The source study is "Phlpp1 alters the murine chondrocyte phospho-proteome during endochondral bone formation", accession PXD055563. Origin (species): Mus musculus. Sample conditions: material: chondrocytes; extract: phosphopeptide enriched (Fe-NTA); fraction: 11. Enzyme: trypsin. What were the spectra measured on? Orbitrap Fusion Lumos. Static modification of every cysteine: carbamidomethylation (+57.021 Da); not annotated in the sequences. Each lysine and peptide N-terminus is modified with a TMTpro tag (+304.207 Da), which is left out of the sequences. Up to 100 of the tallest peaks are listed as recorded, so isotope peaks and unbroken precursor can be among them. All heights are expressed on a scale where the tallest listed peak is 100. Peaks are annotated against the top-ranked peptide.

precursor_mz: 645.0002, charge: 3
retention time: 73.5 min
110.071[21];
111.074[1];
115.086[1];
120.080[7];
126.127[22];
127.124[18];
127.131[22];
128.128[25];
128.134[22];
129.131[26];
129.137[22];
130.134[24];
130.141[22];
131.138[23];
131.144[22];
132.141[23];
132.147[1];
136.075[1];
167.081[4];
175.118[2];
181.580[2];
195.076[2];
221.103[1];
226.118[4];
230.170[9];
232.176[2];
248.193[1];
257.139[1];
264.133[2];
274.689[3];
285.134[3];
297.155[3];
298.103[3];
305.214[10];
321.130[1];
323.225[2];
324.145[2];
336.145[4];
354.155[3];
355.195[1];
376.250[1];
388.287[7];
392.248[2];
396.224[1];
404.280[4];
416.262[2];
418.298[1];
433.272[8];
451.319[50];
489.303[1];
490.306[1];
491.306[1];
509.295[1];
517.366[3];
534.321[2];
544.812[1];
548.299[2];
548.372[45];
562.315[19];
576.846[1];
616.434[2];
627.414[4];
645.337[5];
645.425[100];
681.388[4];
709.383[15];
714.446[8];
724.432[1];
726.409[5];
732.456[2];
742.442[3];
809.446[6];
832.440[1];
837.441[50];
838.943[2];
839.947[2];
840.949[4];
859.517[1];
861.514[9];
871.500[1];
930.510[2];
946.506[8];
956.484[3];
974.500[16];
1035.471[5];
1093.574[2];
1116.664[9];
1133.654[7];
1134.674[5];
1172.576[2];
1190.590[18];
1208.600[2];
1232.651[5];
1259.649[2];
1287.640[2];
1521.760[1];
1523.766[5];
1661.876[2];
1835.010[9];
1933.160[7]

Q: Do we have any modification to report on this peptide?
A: Yes, modified as follows: phosphorylation on S7.

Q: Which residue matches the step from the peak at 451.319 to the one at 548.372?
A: The spacing comes out at 97.053. That corresponds to proline (P), residue mass 97.053.

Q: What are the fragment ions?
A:
* 451.319 = y1
* 548.372 = y2
* 274.689 = y2²⁺
* 433.272 = b1
* 562.315 = b2
* 709.383 = b3
* 837.441 = b4
* 974.500 = b5
* 627.414 = y3-H2O
* 714.446 = y4-H3PO4
* 861.514 = y5-H3PO4
* 956.484 = b5-H2O
* 1190.590 = b7-H3PO4
* 1287.640 = b8-H3PO4
* 534.321 = a2
* 681.388 = a3
* 809.446 = a4
* 946.506 = a5
* 257.139 = internal HF-CO
* 285.134 = internal HF
* 110.071 = imm. H
* 120.080 = imm. F
* 305.214 = whole tag
* 126.127 = reporter
* 127.124 = reporter
* 127.131 = reporter
* 128.128 = reporter
* 128.134 = reporter
* 129.131 = reporter
* 129.137 = reporter
* 130.134 = reporter
* 130.141 = reporter
* 131.138 = reporter
* 131.144 = reporter
* 132.141 = reporter
* 132.147 = reporter
* 111.074 = imm. H isotope

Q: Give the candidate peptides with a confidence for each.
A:
* QEFQHFS(+79.97)PPK, 99%

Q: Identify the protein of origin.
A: Protein Shroom4 (Shroom4, Q1W617), residues 1237 to 1246.

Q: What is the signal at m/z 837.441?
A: The signal at m/z 837.441 is annotated b4: the first 4 residues (QEFQ), charge 1+.